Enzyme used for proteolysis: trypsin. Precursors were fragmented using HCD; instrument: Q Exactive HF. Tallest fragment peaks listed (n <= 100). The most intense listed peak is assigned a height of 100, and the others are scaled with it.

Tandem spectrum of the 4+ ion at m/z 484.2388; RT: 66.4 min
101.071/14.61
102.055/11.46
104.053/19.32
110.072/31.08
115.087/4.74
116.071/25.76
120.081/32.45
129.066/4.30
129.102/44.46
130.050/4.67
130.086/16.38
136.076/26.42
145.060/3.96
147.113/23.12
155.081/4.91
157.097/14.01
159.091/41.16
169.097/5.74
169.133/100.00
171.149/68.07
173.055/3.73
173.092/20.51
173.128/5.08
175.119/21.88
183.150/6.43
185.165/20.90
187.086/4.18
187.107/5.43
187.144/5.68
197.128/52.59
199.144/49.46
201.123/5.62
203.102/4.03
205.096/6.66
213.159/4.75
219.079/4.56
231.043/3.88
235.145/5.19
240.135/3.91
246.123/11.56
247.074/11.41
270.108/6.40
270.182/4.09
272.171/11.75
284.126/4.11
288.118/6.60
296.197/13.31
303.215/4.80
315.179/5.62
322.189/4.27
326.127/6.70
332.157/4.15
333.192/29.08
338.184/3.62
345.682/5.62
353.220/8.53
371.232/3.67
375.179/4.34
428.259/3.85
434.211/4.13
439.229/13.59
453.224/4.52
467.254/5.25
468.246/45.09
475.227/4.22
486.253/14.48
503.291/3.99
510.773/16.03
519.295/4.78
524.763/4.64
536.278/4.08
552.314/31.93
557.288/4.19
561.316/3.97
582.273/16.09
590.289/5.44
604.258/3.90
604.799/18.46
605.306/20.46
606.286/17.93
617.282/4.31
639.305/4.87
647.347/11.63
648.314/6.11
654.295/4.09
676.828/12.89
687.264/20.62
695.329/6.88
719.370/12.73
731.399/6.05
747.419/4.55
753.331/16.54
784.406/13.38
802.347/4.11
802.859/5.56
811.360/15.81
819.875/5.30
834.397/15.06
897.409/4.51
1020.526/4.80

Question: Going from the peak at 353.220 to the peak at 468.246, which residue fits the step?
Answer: Between the peaks lies a gap of 115.026, matching aspartate (D), for which the residue mass is 115.027.

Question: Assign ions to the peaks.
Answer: 169.133 = a2, 197.128 = b2, 468.246 = b5, 129.102 = y1-H2O, 159.091 = imm. W, 110.072 = imm. H, 333.192 = y2, 147.113 = y1, 605.306 = y10^2 isotope, 104.053 = imm. M, 604.799 = y10^2, 130.086 = y1-NH3, 510.773 = y8^2, 811.360 = y15-NH3^2, 101.071 = imm. Q, 784.406 = y6, 296.197 = b3, 676.828 = y12^2, 647.347 = y5, 353.220 = b4, 326.127 = int. GMH, 648.314 = y11^2, 315.179 = y5-H2O^2, 819.875 = y15^2, 639.305 = b7, 1020.526 = y8, 519.295 = y4

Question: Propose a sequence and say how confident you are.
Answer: PVVGDNGSGMHVHQSVWK (99%)

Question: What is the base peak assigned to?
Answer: The identity of the m/z 169.133 peak is a2: the first 2 residues (PV), charge 1+, minus CO.

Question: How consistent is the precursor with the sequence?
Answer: The error is -0.2 ppm, given a calculated m/z of 484.2389.

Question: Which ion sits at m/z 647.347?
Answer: The peak at m/z 647.347 is y5: the last 5 residues (QSVWK), charge 1+.

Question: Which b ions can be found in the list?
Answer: b2, b3, b4, b5 and b7.